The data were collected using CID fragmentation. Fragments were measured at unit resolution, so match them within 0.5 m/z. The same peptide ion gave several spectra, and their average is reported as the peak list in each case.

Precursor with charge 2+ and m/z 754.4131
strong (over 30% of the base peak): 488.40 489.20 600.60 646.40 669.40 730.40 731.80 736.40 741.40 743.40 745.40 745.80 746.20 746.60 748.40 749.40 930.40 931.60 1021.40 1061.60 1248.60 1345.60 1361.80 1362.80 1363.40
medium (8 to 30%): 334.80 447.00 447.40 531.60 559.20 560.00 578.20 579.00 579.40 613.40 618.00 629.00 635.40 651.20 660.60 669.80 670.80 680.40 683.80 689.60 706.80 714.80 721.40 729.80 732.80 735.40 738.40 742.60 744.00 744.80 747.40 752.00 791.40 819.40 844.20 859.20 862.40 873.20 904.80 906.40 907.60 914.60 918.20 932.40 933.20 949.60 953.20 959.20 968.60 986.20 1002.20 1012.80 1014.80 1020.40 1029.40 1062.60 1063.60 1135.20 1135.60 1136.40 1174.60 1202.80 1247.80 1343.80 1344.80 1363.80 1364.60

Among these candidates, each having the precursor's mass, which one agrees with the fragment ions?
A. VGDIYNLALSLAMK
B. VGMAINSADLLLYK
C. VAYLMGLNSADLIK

C fits best.

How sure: very strong, 99%
Fragment annotation:
488.40: y4
646.40: y6
930.40: y9
1061.60: y10
1174.60: y11
669.40: y12 2+
447.40: b4
578.20: b5
635.40: b6
748.40: b7
862.40: b8
949.60: b9
1135.60: b11
1248.60: b12
1361.80: b13
730.40: b7-H2O
1343.80: b13-H2O
745.80: precursor-H2O 2+
749.40: b7 13C
931.60: y9 13C
1062.60: y10 13C
1362.80: b13 13C